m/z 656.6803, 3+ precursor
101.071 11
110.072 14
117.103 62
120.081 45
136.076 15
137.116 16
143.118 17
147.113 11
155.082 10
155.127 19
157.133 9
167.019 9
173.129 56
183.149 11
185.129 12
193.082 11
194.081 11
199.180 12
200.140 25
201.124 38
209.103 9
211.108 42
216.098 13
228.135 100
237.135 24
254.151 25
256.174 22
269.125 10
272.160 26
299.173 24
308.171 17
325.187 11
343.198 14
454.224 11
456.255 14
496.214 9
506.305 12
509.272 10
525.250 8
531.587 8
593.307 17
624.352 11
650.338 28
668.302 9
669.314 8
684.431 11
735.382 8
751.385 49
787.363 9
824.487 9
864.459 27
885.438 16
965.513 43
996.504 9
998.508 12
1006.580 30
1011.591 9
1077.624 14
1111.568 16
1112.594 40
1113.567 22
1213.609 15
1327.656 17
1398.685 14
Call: VQASLAANTFTITGHAETK[+8.0142]
Match confidence: 99%
Modifications: a heavy SILAC label on K19
Formula: C79[13C]6H138N22[15N]2O29
Calculated monoisotopic mass: 1967.0204 Da
Error: -0.7 ppm
Matched intensity: 63%
Bonds covered: 15 of 18
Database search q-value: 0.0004
Protein match: Transcription factor BTF3 (BTF3, P20290)
Taxon: Homo sapiens
Order taken from the database: V1-Q2, S4-L5, A16-E17
Fragment annotation:
101.071 11 imm. Q
110.072 14 imm. H
117.103 62 none
120.081 45 imm. F
136.076 15 none
137.116 16 y1-H2O
143.118 17 none
147.113 11 none
155.082 10 none
155.127 19 y1
157.133 9 internal LA-CO
167.019 9 none
173.129 56 internal SL-CO
183.149 11 none
185.129 12 internal LA
193.082 11 none
194.081 11 none
199.180 12 none
200.140 25 a2
201.124 38 internal SL
209.103 9 internal HA
211.108 42 b2-NH3
216.098 13 internal NT
228.135 100 b2
237.135 24 none
254.151 25 internal ASL-H2O
256.174 22 y2
269.125 10 none
272.160 26 internal ASL
299.173 24 b3
308.171 17 none
325.187 11 none
343.198 14 internal ASLA
454.224 11 none
456.255 14 y4
496.214 9 none
506.305 12 none
509.272 10 none
525.250 8 none
531.587 8 none
593.307 17 y5
624.352 11 none
650.338 28 y6
668.302 9 none
669.314 8 none
684.431 11 none
735.382 8 y14²⁺
751.385 49 y7
787.363 9 none
824.487 9 none
864.459 27 y8
885.438 16 none
965.513 43 y9
996.504 9 none
998.508 12 none
1006.580 30 none
1011.591 9 none
1077.624 14 none
1111.568 16 none
1112.594 40 y10
1113.567 22 none
1213.609 15 y11
1327.656 17 y12
1398.685 14 y13

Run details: The specimen is from Homo sapiens. Sample details: strain: MKN-45; material: cells; health: stomach cancer; fraction: fraction 7. The digestion used trypsin. Fragmentation was carried out by HCD, with Q Exactive as the instrument.